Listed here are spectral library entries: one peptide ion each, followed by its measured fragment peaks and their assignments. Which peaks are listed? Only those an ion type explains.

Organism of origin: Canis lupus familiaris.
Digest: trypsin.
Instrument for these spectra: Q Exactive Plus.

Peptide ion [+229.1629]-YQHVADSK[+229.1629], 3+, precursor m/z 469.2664
101.071		4.9 immonium Q
110.072		100.0 immonium H
230.170		27.7 intact tag
329.679		14.1 b3^2
365.237		1.7 a1
376.275		27.8 y1
379.212		1.6 b4^2
393.233		9.5 b1
463.307		17.1 y2
493.297		4.7 a2
521.292		34.6 b2
578.334		9.0 y3
630.356		5.1 a3
649.372		19.2 y4
658.350		12.0 b3
748.441		2.7 y5
Reliability: near certain

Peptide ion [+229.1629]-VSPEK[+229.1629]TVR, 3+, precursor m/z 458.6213
102.056		8.5 immonium E
112.087		7.9 immonium R-NH3
158.092		14.2 y1-NH3
175.119		62.0 y1
230.170		100.0 intact tag
301.242		8.6 a1
329.238		13.4 b1
366.749		7.3 y4^2
416.271		21.0 b2
479.798		10.4 y6^2
500.317		17.3 b5^2
523.314		18.0 y7^2
541.832		7.9 b6-H2O^2
550.840		17.5 b6^2
600.375		12.0 b7^2
642.366		5.3 b4
Reliability: near certain

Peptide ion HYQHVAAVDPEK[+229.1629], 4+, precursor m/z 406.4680
102.055		13.6 immonium E
110.071		55.4 immonium H
115.087		5.1 internal-AA-CO
136.076		4.6 immonium Y
143.081		3.4 internal-AA
143.117		5.4 internal-VA-CO
171.113		5.2 internal-VA
199.107		5.5 internal-PE-CO
215.103		2.9 internal-VD
227.102		3.5 internal-PE
230.170		33.6 intact tag
242.149		3.3 internal-VAA
273.134		5.6 a2
283.627		32.4 b4^2
286.139		2.6 internal-AVD
292.684		6.9 y3-H2O^2
301.129		7.1 b2
301.689		10.2 y3^2
333.161		35.9 b5^2
368.680		48.8 b6^2
376.275		100.0 y1
404.198		31.9 b7^2
411.177		10.9 b3-H2O
429.189		8.2 b3
487.307		28.7 y2-H2O
505.319		22.7 y2
511.246		10.3 b9^2
538.252		6.3 a4
566.247		32.3 b4
602.372		6.7 y3
637.317		2.4 a5
665.315		4.1 b5
807.392		4.2 b7
Reliability: near certain

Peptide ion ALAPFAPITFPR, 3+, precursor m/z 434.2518
112.087		6.8 immonium R-NH3
120.081		100.0 immonium F
141.102		24.1 internal-AP-CO
157.134		85.9 a2
158.092		11.0 y1-NH3
169.097		32.3 internal-AP
175.119		30.8 y1
183.149		39.9 internal-PI-CO
185.128		46.8 b2
211.145		17.5 internal-PI
217.134		72.6 internal-PF-CO
245.128		46.2 internal-PF
255.145		51.2 y2-NH3
256.166		10.0 b3
272.171		30.0 y2
282.181		8.5 internal-LAP
294.182		6.1 internal-PIT-H2O
312.191		8.1 internal-PIT
316.165		50.6 internal-APF
353.218		4.9 b4
365.717		6.4 y6^2
387.200		16.0 internal-APFA
402.216		5.2 y3-NH3
419.242		14.7 y3
472.295		5.7 a5
500.285		10.1 b5
520.287		72.0 y4
543.327		4.9 a6
571.321		9.1 b6
633.373		22.8 y5
712.418		7.3 y6-H2O
730.425		43.4 y6
801.458		13.7 y7
948.527		12.3 y8
Reliability: near certain

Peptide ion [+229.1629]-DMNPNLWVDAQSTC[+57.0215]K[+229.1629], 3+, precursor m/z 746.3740
101.071		13.4 immonium Q
133.043		7.0 immonium C(cam)
159.077		8.1 internal-DA-CO
159.092		100.0 immonium W
187.071		7.6 internal-DA
200.103		3.8 internal-AQ
212.103		20.4 internal-NP
215.102		4.1 internal-VD
230.170		61.0 intact tag
317.203		3.7 a1
345.197		7.3 b1
376.275		51.1 y1
476.240		7.5 b2
536.307		24.7 y2
562.286		4.8 a3
590.280		49.4 b3
637.353		25.9 y3
724.386		35.5 y4
773.380		4.8 a5
801.374		40.3 b5
835.417		5.3 y5-NH3
852.444		12.8 y5
886.467		14.0 a6
914.460		51.5 b6
923.478		8.0 y6
1038.509		18.5 y7
1137.571		7.0 y8
Reliability: near certain

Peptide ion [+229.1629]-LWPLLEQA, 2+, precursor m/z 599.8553
101.071		18.0 immonium Q
102.056		21.5 immonium E
183.148		8.7 internal-PL-CO
200.103		51.6 y2-H2O
201.087		47.7 y2-NH3
211.143		7.3 internal-PL
215.138		7.4 internal-LE-CO
218.114		10.7 y2
230.171		35.2 intact tag
243.133		12.0 internal-LE
315.260		21.4 a1
330.130		4.4 y3-NH3
343.254		66.0 b1
501.335		12.9 a2
529.334		100.0 b2
626.386		14.6 b3
711.472		14.3 a4
739.469		80.1 b4
824.561		6.7 a5
852.553		15.2 b5
981.592		9.6 b6
Reliability: near certain